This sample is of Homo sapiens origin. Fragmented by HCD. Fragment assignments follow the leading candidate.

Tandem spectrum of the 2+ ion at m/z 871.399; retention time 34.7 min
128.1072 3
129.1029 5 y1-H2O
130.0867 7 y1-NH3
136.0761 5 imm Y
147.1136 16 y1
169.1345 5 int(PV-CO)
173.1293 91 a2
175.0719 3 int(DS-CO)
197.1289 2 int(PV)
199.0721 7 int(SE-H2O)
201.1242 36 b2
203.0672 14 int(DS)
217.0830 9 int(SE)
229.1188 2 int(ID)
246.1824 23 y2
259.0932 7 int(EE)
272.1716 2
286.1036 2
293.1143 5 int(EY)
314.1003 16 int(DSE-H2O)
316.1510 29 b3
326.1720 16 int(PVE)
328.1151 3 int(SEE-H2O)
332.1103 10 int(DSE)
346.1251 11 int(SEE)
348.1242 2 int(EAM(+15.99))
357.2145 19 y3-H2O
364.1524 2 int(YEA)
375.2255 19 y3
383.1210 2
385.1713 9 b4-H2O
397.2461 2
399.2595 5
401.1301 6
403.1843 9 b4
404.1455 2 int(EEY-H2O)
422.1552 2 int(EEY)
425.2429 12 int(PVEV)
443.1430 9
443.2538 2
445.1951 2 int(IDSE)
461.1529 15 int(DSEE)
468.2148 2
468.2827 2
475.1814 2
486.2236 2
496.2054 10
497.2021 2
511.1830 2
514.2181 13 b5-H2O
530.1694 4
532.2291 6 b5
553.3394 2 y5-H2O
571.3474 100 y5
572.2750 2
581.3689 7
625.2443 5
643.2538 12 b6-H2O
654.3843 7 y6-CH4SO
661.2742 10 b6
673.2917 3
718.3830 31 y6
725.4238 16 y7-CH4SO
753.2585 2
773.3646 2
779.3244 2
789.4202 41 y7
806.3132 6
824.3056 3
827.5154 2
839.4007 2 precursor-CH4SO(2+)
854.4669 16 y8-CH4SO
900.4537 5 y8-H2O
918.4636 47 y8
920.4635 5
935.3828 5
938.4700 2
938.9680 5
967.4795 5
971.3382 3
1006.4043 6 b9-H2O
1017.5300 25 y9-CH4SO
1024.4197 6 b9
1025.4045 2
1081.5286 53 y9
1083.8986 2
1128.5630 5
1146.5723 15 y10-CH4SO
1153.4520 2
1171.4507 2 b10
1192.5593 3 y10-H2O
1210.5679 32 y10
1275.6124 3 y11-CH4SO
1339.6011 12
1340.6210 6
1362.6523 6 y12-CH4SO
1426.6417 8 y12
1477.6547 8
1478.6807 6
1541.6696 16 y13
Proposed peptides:
1. SIDSEEYEAM(+15.99)PVEVK, probability 0.99
Modifications: oxidation on M10; Formula: C74H116N16O30S; Monoisotopic mass: 1740.7764 Da; Bonds covered: 12 of 14; Protein match: Acylglycerol kinase, mitochondrial (AGK, Q53H12); Location: 384-398; Neutral mass: 1740.783 Da; Order taken from the database: S1-I2, P11-V12